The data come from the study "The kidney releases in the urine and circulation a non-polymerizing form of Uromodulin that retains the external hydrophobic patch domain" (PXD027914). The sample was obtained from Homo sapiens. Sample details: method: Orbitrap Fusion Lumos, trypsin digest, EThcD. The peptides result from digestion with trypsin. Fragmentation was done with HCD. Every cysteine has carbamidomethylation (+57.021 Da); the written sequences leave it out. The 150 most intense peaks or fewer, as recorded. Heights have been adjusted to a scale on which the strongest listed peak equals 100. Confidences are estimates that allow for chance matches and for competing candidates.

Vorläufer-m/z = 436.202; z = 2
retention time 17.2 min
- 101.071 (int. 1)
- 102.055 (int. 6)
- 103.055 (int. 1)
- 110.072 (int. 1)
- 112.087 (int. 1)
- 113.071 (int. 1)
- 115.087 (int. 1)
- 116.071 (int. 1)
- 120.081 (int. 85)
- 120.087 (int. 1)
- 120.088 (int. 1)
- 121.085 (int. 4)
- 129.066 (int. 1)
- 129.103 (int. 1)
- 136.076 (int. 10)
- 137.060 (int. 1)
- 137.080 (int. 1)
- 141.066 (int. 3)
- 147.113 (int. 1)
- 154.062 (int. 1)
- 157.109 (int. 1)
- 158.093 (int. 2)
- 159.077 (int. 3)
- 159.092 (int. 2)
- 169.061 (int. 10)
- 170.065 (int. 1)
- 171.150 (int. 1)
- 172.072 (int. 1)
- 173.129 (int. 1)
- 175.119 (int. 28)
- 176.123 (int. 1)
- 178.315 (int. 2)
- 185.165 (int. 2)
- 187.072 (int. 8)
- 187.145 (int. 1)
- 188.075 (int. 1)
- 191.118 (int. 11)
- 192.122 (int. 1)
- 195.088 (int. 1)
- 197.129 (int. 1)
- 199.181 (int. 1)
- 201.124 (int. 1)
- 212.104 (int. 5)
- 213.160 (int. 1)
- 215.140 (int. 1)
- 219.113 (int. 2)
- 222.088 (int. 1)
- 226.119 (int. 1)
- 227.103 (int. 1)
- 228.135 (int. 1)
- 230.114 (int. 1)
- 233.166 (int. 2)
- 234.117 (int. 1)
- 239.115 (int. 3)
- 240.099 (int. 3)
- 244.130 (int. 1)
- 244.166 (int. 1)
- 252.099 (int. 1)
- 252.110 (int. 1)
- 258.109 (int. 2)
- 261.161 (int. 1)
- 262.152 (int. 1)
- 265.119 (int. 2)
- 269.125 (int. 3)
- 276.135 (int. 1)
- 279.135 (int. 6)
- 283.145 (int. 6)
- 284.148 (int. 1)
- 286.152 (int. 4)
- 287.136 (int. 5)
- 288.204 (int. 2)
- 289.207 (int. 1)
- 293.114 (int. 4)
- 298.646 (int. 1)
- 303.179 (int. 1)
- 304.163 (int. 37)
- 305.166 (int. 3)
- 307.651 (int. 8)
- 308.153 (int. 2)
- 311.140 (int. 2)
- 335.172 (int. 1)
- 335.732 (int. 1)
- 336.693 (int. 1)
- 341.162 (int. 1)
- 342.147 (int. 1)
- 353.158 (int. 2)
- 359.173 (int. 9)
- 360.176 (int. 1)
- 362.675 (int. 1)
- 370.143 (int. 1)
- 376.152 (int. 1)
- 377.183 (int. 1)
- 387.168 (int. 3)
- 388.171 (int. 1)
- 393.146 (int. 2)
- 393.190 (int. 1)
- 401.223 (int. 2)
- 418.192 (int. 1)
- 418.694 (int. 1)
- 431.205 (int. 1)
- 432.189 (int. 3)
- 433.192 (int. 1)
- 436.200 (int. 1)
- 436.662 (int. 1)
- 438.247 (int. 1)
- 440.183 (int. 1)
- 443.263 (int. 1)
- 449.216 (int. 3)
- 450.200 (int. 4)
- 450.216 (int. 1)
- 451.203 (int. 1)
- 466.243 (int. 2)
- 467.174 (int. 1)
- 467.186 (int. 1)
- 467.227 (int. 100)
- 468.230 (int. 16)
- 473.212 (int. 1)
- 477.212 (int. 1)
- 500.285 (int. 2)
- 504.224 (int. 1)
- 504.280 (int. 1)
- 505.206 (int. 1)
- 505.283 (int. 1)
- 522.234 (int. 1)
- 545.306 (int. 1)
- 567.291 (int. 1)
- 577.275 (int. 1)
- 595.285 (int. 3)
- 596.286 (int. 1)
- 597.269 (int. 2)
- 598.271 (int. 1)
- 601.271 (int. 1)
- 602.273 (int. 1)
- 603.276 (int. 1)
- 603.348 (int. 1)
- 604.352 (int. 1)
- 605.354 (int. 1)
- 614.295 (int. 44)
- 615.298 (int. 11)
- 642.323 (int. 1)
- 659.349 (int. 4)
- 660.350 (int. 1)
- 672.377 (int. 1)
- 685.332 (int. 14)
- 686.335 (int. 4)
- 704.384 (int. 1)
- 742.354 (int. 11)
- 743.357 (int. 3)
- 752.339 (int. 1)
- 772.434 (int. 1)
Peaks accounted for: 175.119: y1 +R; 304.163: y2 +E; 467.227: y3 +Y; 614.295: y4 +F; 307.651: y4^2+; 685.332: y5 +A; 742.354: y6 +G; 187.072: b2 +EG; 258.109: b3 +A; 157.109: y1-H2O; 158.093: y1-NH3; 286.152: y2-H2O; 287.136: y2-NH3; 449.216: y3-H2O; 450.200: y3-NH3; 596.286: y4-H2O; 597.269: y4-NH3; 298.646: y4-H2O^2+; 362.675: y6-H2O^2+; 169.061: b2-H2O; 240.099: b3-H2O; 387.168: b4-H2O; 102.055: a1; 159.077: a2; 230.114: a3; 436.200: parent^2+; 101.071: internal GA-CO; 129.066: internal GA; 191.118: internal AF-CO; 219.113: internal AF; 265.119: internal YE-CO; 276.135: internal GAF; 283.145: internal FY-CO; 293.114: internal YE; 311.140: internal FY; 440.183: internal FYE; 112.087: immonium R-NH3; 120.081: immonium F; 136.076: immonium Y; 121.085: immonium F 13C; 137.080: immonium Y 13C; 170.065: b2-H2O 13C; 176.123: y1 13C; 188.075: b2 13C; 192.122: internal AF-CO 13C; 284.148: internal FY-CO 13C; 305.166: y2 13C; 308.153: y4^2+ 13C; 388.171: b4-H2O 13C; 450.216: y3-H2O 13C; 451.203: y3-NH3 13C; 468.230: y3 13C; 598.271: y4-NH3 13C; 615.298: y4 13C; 686.335: y5 13C; 743.357: y6 13C
ID: EGAFYER
Estimated confidence: firm, 99%
Mods: none
Formula: C39H54N10O13
Calculated monoisotopic mass: 870.3872 Da
Share of listed intensity explained: 83%
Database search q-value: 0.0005
From protein: FRAS1-related extracellular matrix protein 2 (FREM2, Q5SZK8)
Residues: 632-638
Likely co-fragmented peptide: SRNDQVVTDLR (3+, m/z 434.90): 288.204: y2; 473.212: b4; 504.280: y4; 601.271: b5; 603.348: y5